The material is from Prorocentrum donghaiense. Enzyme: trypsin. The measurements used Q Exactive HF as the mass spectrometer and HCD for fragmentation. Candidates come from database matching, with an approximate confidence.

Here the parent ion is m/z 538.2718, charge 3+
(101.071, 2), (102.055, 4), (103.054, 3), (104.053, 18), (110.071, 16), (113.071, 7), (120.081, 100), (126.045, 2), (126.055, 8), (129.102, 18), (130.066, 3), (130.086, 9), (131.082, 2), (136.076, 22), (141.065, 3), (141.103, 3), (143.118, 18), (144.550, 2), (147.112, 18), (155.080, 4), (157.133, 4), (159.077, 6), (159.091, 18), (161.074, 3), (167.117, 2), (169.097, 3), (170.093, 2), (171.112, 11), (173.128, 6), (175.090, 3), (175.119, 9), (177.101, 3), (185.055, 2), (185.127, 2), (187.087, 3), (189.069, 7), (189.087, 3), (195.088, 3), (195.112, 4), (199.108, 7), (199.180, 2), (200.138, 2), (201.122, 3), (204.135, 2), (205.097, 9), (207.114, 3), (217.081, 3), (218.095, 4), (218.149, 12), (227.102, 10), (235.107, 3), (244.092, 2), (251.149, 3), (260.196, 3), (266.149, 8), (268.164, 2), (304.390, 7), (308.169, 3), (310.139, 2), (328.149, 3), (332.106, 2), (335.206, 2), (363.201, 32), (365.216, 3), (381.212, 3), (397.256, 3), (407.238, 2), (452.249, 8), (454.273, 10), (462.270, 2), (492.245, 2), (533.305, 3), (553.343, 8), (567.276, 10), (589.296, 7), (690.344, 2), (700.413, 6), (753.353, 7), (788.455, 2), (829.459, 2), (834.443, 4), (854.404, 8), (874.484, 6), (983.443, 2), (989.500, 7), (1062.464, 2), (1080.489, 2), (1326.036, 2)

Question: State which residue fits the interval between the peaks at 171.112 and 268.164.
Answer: They sit 97.052 apart, and that matches proline (P) (residue mass 97.053).

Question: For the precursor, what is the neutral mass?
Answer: It comes to 1611.794 Da, via (m/z − 1.00728) × 3.

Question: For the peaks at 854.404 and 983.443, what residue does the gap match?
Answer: Gap 129.039: glutamate (E), residue mass 129.043.

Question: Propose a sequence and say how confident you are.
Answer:
- VAPAPPPETWDAYAK, probability 99%

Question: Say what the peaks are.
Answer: {"y3-H2O": 363.201, "Imm-Y": 136.076, "y1": 147.112, "a2": 143.118, "Imm-W": 159.091, "y1-H2O": 129.102, "y2": 218.149, "b2": 171.112, "y5": 567.276, "y1-NH3": 130.086, "y7": 854.404, "int(PAP)": 266.149, "y4": 452.249, "y6": 753.353, "int(PAPPPE)": 589.296, "Imm-E": 102.055, "y2-NH3": 201.122, "b6": 533.305, "y3": 381.212, "int(PET)": 328.149, "y2-H2O": 200.138, "y8": 983.443, "y9": 1080.489, "b3": 268.164, "int(PET-H2O)": 310.139}

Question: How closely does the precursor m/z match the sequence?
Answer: The deviation from the calculated m/z of 538.2717 is +0.2 ppm.

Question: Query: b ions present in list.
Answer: b2, b3 and b6.

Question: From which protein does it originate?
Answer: Uncharacterized protein (PCOR1329_LOCUS63165, A0ABN9W5L5, Prorocentrum cordatum), residues 280 to 294; the same sequence is also encoded elsewhere (other genes: 2).

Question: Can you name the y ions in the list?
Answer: y1, y2, y3, y4, y5, y6, y7, y8 and y9.